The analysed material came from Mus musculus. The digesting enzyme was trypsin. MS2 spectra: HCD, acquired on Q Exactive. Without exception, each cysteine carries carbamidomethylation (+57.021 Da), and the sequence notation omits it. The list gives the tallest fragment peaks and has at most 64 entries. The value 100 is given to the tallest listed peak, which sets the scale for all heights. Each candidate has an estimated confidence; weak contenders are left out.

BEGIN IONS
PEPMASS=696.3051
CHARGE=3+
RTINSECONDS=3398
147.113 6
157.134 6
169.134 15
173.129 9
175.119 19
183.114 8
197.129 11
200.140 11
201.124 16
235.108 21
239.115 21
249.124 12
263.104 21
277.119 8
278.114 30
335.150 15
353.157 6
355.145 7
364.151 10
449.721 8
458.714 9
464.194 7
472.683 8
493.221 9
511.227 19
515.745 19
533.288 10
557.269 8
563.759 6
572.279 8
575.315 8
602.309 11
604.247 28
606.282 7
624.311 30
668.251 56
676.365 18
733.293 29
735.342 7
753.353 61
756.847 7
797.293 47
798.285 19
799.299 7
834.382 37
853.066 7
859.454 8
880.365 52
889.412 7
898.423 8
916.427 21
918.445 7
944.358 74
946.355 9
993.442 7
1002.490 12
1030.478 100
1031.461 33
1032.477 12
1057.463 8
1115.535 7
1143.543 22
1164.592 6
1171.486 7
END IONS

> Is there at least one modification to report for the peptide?
Yes, record oxidation on M14.

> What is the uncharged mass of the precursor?
2085.893 Da, found by subtracting 1.00728 from the m/z and multiplying the difference by 3.

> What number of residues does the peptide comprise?
Residues: 17.

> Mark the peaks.
y1+ (175.119); b2+ (239.115); int. FE-CO (249.124); int. FE (277.119); int. YN (278.114); y2+ (335.150); b3+ (353.157); b8++ (458.714); y3+ (464.194); y7++ (472.683); b5-H2O+ (493.221); b5+ (511.227); b10-NH3++ (563.759); b10++ (572.279); b6+ (624.311); y5+ (668.251); y6-CH4SO+ (733.293); b7-H2O+ (735.342); b7+ (753.353); y6+ (797.293); y7-CH4SO+ (880.365); b8+ (916.427); y7+ (944.358); y16++ (993.442); b10+ (1143.543); y9+ (1171.486)

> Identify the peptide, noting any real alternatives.
#1 THNSALEYNIFEGM(ox)ECR 0.99

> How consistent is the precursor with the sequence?
The deviation from the calculated m/z of 696.3034 is +2.4 ppm.

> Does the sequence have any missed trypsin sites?
Zero missed sites.

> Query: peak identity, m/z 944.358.
m/z 944.358 represents y7+, namely the last 7 residues (FEGMECR), charge 1+.